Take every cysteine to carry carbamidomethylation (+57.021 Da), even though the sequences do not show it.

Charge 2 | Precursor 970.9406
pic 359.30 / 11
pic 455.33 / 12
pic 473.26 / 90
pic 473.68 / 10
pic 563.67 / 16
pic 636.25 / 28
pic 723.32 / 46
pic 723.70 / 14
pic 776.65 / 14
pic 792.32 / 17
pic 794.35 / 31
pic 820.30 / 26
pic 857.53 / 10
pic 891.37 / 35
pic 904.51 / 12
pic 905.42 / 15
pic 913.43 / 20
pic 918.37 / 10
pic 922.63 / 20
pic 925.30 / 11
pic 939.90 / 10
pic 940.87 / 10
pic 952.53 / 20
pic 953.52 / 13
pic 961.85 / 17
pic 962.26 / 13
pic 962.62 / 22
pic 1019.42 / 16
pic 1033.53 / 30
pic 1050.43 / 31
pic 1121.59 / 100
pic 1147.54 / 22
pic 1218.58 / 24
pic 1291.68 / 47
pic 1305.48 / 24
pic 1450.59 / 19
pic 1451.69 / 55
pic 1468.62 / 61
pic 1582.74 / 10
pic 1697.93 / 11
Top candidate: DKDMCGLAQQASYPTGAK
Confidence: confident, 99%
Other possibilities: n/a
Error: -5.2 ppm; Bond coverage: 12 of 17; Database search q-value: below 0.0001; Measured neutral mass: 1939.867 Da; Order taken from the database: G6-L7, P14-K18
Fragment ions: {"473.26": "y(5)", "636.25": "y(6)", "723.32": "y(7)", "794.35": "y(8)", "922.63": "y(9)", "1050.43": "y(10)", "1121.59": "y(11)", "1291.68": "y(13)", "1451.69": "y(14)", "1582.74": "y(15)", "1697.93": "y(16)", "913.43": "y(17)²⁺", "359.30": "b(3)", "820.30": "b(7)", "891.37": "b(8)", "1019.42": "b(9)", "1147.54": "b(10)", "1218.58": "b(11)", "1305.48": "b(12)", "1468.62": "b(13)", "455.33": "y(5)-H2O", "905.42": "y(9)-NH3", "1033.53": "y(10)-NH3", "1450.59": "b(13)-H2O", "792.32": "a(7)", "904.51": "y(9)-H2O or y(17)-H2O²⁺", "961.85": "precursor-H2O²⁺"}

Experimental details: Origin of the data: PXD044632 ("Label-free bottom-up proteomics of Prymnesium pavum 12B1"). organism=Prymnesium parvum. Conditions of this sample: strain: 12B1; material: lyophilized cell pellet; extract: tryptic peptides (urea/SDS lysate). Digestion: trypsin. The peptide ions were fragmented by CID; the mass spectrometer was Orbitrap Fusion. Expect fragment mass errors of up to 0.5 m/z.